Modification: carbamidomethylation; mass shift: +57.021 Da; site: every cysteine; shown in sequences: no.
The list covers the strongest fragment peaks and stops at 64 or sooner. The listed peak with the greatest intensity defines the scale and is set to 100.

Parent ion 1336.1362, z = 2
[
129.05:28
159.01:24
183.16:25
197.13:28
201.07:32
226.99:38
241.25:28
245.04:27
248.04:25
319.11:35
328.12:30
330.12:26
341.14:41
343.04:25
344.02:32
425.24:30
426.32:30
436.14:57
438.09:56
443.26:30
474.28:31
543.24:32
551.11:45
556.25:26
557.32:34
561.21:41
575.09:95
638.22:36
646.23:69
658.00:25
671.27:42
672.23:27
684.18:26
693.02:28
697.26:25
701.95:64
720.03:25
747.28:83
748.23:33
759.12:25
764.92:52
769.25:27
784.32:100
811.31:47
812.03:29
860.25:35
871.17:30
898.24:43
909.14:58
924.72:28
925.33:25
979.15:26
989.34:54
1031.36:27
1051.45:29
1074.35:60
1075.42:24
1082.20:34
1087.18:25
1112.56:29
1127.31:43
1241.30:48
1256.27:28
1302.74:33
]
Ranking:
  VTATM[Oxidation]LDAGITDLIISDNPYDCTR	0.90
Mods: oxidation on M5
Molecular formula: C112H183N29O42S2
Precursor mass error: +2.3 ppm
Bonds covered: 8 of 23
Taxon: Drosophila melanogaster
Fragment ions: 183.16 b2-H2O | 201.07 b2 | 436.14 y3 | 551.11 y4 | 697.26 y5-NH3 | 811.31 y6 | 898.24 y15++ | 925.33 y7 | 989.34 b10 | 1127.31 y9

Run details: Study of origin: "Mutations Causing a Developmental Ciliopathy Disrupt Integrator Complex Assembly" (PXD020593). The study's record names Drosophila melanogaster and Homo sapiens. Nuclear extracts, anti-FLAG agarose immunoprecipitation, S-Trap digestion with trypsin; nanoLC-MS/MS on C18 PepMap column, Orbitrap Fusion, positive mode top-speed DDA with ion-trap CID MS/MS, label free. Recorded for this sample: strain: S2. Cleaved with trypsin. Instrument for these spectra: Orbitrap Fusion. Fragment m/z values are accurate only to about 0.5.